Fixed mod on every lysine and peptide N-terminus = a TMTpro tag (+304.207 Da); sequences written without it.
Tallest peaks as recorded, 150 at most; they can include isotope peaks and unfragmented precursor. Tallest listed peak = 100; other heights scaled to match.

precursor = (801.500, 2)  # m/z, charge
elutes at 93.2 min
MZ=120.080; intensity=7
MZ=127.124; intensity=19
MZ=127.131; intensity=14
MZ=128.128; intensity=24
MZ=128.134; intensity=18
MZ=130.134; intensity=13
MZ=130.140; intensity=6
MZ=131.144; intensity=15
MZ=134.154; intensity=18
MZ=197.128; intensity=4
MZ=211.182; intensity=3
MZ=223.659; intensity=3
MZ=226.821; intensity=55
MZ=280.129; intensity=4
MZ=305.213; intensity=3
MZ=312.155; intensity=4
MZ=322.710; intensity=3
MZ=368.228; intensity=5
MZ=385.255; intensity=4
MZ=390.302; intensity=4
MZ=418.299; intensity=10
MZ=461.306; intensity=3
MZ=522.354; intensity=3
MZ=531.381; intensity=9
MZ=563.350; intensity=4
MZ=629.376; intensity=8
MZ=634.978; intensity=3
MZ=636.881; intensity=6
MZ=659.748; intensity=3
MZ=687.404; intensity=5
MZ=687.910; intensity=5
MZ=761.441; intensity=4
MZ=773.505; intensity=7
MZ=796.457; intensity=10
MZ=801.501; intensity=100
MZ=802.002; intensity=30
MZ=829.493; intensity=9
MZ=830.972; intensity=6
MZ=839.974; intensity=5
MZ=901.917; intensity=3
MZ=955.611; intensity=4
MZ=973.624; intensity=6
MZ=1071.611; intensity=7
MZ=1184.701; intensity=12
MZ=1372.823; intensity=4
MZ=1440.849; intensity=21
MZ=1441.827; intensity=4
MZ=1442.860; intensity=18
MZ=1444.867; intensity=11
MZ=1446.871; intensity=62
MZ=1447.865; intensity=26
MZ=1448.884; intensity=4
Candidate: LILESIPFPLR
Confidence: 99%
Modified residues: only the fixed ones | Calculated monoisotopic mass: 1600.9877 Da | Matched intensity: 55% | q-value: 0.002 | Observed mass: 1600.985 Da
Fragment ions:
- imm(F), 120.080
- reporter ion, 127.124
- reporter ion, 127.131
- reporter ion, 128.128
- reporter ion, 128.134
- reporter ion, 130.134
- reporter ion, 130.140
- reporter ion, 131.144
- reporter ion, 134.154
- tag ion, 305.213
- y(3)-NH3, 368.228
- y(3), 385.255
- a(1), 390.302
- b(1), 418.299
- b(2), 531.381
- y(5), 629.376
- b(4), 773.505
- precursor 2+, 801.501
- precursor 2+ M+1, 802.002
- y(7), 829.493
- b(6)-H2O, 955.611
- b(6), 973.624
- y(9), 1071.611
- y(10), 1184.701

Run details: Peptides were generated by digestion with trypsin. The mass spectrometer used for acquisition was Orbitrap Fusion Lumos.